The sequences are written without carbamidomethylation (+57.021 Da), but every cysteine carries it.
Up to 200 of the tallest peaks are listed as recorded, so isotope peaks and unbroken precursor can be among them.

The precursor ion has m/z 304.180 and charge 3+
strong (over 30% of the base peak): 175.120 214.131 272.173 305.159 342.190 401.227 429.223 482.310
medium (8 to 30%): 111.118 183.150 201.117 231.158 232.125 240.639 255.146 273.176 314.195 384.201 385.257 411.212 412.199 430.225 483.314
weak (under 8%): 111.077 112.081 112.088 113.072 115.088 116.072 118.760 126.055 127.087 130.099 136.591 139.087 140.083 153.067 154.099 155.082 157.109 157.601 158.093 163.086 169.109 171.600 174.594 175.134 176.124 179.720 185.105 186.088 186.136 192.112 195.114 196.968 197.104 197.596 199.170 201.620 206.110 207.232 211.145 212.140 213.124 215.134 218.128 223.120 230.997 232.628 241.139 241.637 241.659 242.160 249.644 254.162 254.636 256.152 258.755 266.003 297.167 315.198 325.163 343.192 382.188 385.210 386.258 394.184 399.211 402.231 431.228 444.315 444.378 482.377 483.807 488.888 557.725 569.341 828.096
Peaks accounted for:
175.12  y1
272.17  y2
136.59  y2^2
385.26  y3
482.31  y4
241.66  y4^2
569.34  y5
214.13  b2
342.19  b3
171.60  b3^2
429.22  b4
157.11  y1-H2O
158.09  y1-NH3
254.16  y2-H2O
255.15  y2-NH3
197.10  b2-NH3
325.16  b3-NH3
163.09  b3-NH3^2
411.21  b4-H2O
412.20  b4-NH3
206.11  b4-H2O^2
254.64  b5-H2O^2
186.14  a2
314.20  a3
401.23  a4
183.15  internal-PL-CO
186.09  internal-GQ
211.15  internal-PL
112.09  immonium R-NH3
176.12  y1 13C
215.13  b2 13C
242.16  y4^2 13C
256.15  y2-NH3 13C
273.18  y2 13C
315.20  a3 13C
343.19  b3 13C
386.26  y3 13C
402.23  a4 13C
430.23  b4 13C
431.23  b4 13C2
483.31  y4 13C
Best candidate: RGQSPLPR
Confidence in the match: almost certain
Lower-ranked matches: none close
Modifications: none
Molecular formula: C38H67N15O11
Calculated mass: 909.5144 Da
Intensity explained: 70%
Backbone bonds with an ion: 6 of 7
Source protein: U6 snRNA phosphodiesterase 1 (USB1, Q9BQ65)
Protein positions: 33-40
Taxon: Homo sapiens
Neutral mass: 909.518 Da
Stretches of unproven order: R1-G2

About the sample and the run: Origin (species): Homo sapiens. The protein sample was treated with trypsin for digestion. Note that fragmentation was by HCD.